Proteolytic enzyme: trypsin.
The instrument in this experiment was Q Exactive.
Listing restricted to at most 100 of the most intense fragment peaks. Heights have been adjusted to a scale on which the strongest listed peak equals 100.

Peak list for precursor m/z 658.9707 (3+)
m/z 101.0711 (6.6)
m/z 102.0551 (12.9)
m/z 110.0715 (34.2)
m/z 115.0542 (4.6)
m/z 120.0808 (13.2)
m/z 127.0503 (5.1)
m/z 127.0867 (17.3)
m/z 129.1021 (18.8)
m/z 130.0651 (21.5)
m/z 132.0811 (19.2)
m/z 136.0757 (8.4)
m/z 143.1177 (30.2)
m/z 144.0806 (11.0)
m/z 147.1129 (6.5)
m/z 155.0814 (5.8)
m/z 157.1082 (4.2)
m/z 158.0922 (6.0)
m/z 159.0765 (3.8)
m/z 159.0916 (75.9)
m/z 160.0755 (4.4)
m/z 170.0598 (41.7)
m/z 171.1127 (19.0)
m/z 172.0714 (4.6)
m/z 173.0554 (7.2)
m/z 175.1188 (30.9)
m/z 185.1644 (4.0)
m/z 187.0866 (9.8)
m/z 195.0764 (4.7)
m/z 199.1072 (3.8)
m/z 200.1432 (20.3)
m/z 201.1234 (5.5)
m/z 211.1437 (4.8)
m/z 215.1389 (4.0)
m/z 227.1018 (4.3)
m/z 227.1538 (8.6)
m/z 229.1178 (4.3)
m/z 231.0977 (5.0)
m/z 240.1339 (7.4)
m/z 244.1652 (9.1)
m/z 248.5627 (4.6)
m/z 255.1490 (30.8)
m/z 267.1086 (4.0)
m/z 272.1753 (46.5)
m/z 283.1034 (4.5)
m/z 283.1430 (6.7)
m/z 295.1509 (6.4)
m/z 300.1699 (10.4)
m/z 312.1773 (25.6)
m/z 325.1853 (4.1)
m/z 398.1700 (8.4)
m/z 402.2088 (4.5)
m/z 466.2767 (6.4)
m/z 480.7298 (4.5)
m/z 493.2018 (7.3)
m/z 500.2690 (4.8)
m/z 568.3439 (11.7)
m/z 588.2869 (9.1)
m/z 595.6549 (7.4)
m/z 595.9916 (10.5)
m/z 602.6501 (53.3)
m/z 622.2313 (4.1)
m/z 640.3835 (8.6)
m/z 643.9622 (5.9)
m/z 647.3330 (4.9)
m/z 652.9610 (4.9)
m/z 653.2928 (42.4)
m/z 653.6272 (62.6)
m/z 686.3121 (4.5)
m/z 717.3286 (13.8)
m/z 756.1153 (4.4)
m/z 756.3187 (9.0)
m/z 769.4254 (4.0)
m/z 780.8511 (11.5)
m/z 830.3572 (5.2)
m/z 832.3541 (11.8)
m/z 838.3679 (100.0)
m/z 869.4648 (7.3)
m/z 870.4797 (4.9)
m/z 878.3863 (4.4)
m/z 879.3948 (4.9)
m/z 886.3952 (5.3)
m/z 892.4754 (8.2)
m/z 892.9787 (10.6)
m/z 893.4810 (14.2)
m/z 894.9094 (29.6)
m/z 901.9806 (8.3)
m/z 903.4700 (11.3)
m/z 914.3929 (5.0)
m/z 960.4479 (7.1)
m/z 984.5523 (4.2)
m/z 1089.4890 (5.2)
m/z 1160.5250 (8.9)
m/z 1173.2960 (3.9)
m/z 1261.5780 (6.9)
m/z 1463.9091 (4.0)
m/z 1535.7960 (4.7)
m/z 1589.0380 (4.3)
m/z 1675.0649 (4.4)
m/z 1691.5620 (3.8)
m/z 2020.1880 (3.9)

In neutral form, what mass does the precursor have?
By the relation M = (m/z − 1.00728) × 3, M is 1973.890 Da.

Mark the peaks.
mz,ion
101.07,Q immonium
102.06,E immonium
110.07,H immonium
120.08,F immonium
157.11,y1-H2O
158.09,y1-NH3
159.09,W immonium
172.07,internal-GN
173.06,internal-DG
175.12,y1
201.12,internal-LD-CO
229.12,internal-LD
267.11,internal-EH
272.18,a2
295.15,y2-NH3
300.17,b2
312.18,y2
480.73,y7^2
588.29,y4
652.96,parent-H2O^3
653.29,parent-NH3^3
653.63,parent-NH3^3+i
686.31,y11-H2O^2
717.33,y5
780.85,y13^2
832.35,y6
838.37,y14^2
886.40,b8
894.91,y15^2
960.45,y7
1089.49,y8
1160.53,y9
1261.58,y10

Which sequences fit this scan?
WLDGNQTAEKDEFEHR, very strong

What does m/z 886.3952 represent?
Identity of m/z 886.3952: b8 - the first 8 residues (WLDGNQTA), charge 1+.

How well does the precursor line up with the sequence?
Theoretical m/z 658.9695; mass error +1.8 ppm.

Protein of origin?
Heat shock 70 kDa protein (HSP70, P27541), residues 579 to 594; number of other genes with the same peptide: 1.